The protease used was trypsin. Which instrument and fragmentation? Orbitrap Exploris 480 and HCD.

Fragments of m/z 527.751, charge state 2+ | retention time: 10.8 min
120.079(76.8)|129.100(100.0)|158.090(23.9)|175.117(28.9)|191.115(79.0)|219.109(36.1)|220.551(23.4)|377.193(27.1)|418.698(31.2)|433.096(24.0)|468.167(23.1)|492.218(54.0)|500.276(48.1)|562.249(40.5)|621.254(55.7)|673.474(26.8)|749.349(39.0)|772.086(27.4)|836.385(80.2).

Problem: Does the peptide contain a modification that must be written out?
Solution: No, none.

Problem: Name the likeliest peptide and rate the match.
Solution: AFSKEDMAR
Est. probability: 99%
Competing matches: none in contention

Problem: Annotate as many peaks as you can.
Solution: 120.079 -> imm. F, 158.090 -> y1-NH3, 175.117 -> y1, 191.115 -> a2, 219.109 -> b2, 377.193 -> y3, 418.698 -> y7++, 492.218 -> y4, 621.254 -> y5, 749.349 -> y6, 836.385 -> y7

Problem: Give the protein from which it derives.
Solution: E3 ubiquitin-protein ligase UPL1 (UPL1, Q8GY23), residues 3594 to 3602 (other genes whose proteins hold it: 9).

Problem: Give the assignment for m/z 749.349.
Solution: m/z 749.349 is due to y6, that is, the last 6 residues (KEDMAR), charge 1+.

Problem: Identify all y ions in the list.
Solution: y1, y3, y4, y5, y6 and y7.

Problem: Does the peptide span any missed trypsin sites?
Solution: 1, after K4.